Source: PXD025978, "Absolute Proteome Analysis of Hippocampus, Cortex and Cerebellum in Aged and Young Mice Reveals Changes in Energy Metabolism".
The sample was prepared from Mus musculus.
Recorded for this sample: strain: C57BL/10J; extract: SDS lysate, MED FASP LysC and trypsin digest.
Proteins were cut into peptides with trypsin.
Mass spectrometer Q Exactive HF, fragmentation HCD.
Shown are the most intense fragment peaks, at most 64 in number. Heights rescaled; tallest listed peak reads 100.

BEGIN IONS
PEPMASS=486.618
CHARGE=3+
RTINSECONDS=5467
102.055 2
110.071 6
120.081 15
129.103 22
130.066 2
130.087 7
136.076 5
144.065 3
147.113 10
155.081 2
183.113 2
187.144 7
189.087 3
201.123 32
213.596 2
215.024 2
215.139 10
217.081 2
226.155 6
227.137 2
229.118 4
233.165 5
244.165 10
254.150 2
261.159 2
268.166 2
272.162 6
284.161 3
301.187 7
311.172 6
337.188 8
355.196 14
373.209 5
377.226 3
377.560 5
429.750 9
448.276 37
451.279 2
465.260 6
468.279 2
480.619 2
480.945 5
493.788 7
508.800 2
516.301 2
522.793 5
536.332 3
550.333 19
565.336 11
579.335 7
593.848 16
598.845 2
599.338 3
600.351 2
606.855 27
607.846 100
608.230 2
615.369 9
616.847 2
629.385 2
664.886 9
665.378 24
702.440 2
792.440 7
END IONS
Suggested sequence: DLGRIFRWLGPK
Conf.: almost certain
Share of listed intensity explained: 62%
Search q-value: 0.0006
Source protein: Alpha-aminoadipic semialdehyde dehydrogenase (Aldh7a1, Q9DBF1)
Residues: 463-474
Organism: Mus musculus
Measured neutral mass: 1456.832 Da
Order not shown by the fragments: G3-R4, I5-R7
Peaks accounted for: {"120.081": "Imm-F", "129.103": "y1-H2O", "130.087": "y1-NH3", "147.113": "y1", "155.081": "internal-GP", "201.123": "a2", "226.155": "y2-H2O", "227.137": "y2-NH3", "229.118": "b2", "233.165": "internal-IF-CO", "244.165": "y2", "261.159": "internal-IF", "268.166": "internal-LGP", "284.161": "y3-NH3", "301.187": "y3", "429.750": "b7++", "448.276": "y11+++", "480.619": "p-H2O+++", "480.945": "p-NH3+++", "508.800": "y8++", "522.793": "b8++", "579.335": "b9++", "598.845": "b10-H2O++", "599.338": "b10-NH3++", "600.351": "y5", "606.855": "y10-NH3++", "607.846": "b10++", "615.369": "y10++"}